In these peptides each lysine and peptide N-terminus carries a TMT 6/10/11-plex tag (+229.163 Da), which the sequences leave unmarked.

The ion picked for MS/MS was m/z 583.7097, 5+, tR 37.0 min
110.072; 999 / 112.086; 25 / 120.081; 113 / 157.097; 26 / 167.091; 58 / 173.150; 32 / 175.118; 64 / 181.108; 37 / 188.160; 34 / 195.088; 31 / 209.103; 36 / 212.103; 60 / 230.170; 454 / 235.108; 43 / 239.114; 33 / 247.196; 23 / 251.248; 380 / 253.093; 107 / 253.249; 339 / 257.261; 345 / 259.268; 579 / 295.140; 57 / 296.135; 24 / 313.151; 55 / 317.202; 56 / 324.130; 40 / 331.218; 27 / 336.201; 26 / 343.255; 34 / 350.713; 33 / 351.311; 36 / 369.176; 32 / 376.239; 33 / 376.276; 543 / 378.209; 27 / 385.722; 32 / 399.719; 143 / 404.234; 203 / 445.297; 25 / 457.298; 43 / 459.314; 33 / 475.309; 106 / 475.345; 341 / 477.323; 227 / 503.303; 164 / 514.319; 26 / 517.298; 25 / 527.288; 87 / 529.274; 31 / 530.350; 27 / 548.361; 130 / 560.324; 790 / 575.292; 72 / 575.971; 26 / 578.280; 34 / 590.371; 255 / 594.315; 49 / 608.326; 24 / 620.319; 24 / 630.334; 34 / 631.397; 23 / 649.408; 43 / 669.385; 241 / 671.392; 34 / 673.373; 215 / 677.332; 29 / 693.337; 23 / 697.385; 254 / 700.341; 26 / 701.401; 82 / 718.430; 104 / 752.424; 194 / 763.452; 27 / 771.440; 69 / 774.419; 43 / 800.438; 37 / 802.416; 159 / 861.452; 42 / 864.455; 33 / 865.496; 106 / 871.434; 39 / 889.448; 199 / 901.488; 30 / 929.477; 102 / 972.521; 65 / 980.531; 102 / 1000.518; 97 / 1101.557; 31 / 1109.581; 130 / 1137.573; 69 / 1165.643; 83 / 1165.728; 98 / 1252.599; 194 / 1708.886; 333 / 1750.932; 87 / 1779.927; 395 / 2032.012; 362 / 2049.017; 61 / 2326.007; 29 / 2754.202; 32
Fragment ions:
y1 376.276
y2 475.345
y3 590.371
y4 718.430
y5 865.496
y6 980.531
y15²⁺ 1109.581
b1 317.202
b2 404.234
b3 503.303
b4 560.324
b5 697.385
b6²⁺ 399.719
y4-NH3 701.401
y4-H2O²⁺ 350.713
b12-H2O 1708.886
b13-H2O 1779.927
b15-H2O 2032.012
a2 376.239
a3 475.309
a5 669.385
internal VG 157.097
internal GH-CO 167.091
internal AH-CO 181.108
internal GH 195.088
internal AH 209.103
internal HT 239.114
internal HD 253.093
internal GHT 296.135
internal AHD 324.130
internal SK 445.297
internal PSKE 671.392
internal PSKEE 800.438
internal PSKEEE 929.477
imm(H) 110.072
imm(F) 120.081
tag ion 230.170
Call: SSVGHTPSKEEEAHDFQDVK
Match confidence: near certain
Calculated mass: 2913.5077 Da
Mass error: +1.5 ppm
Share of listed intensity explained: 57%
Cleavages seen: 12 of 19
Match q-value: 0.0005
Protein: Uncharacterized protein (KIW84_040763, A0A9D5AKI1)
Specificity: one end was not made by the enzyme

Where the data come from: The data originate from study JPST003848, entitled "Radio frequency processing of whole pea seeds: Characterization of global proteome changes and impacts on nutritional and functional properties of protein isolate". Species of origin: Lathyrus oleraceus subsp. oleraceus. Sample conditions: material: seed protein isolate. Protein cleavage by trypsin. The measurements were made on Q Exactive.